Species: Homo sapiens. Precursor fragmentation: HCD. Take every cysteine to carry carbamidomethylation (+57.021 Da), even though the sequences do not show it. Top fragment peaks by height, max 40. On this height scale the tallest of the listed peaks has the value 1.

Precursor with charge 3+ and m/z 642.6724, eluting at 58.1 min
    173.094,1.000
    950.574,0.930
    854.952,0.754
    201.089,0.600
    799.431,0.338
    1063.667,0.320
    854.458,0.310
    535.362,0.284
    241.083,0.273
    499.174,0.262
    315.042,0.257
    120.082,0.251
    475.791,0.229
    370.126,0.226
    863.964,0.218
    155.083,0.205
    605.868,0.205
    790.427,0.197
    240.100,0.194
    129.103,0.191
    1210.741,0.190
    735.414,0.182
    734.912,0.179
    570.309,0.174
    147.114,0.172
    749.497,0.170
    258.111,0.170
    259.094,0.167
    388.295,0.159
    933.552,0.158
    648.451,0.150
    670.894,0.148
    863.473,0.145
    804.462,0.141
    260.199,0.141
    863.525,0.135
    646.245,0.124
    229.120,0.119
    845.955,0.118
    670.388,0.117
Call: AEQEEEFISNTLFKKI (firm, 99%)
Modified residues: none; Monoisotopic mass: 1924.9782 Da; Mass error: +8.9 ppm; Bond coverage: 12 of 15; Organism: Homo sapiens; Observed mass: 1924.995 Da; Stretches of unproven order: A1-E2, S9-N10, K15-I16
Assigned peaks: 173.094 -> a2, 950.574 -> y8, 854.952 -> y14-NH3++, 201.089 -> b2, 799.431 -> y13++, 1063.667 -> y9, 854.458 -> y14-H2O++, 535.362 -> y4, 241.083 -> internal EE-H2O, 120.082 -> imm(F), 475.791 -> y8++, 605.868 -> y10++, 790.427 -> y13-H2O++, 240.100 -> internal EQ-H2O, 1210.741 -> y10, 735.414 -> y12++ isotope, 734.912 -> y12++, 749.497 -> y6, 258.111 -> internal EQ, 259.094 -> internal EE, 388.295 -> y3, 933.552 -> y8-NH3, 648.451 -> y5, 670.894 -> y11++ isotope, 863.473 -> y14++, 260.199 -> y2, 670.388 -> y11++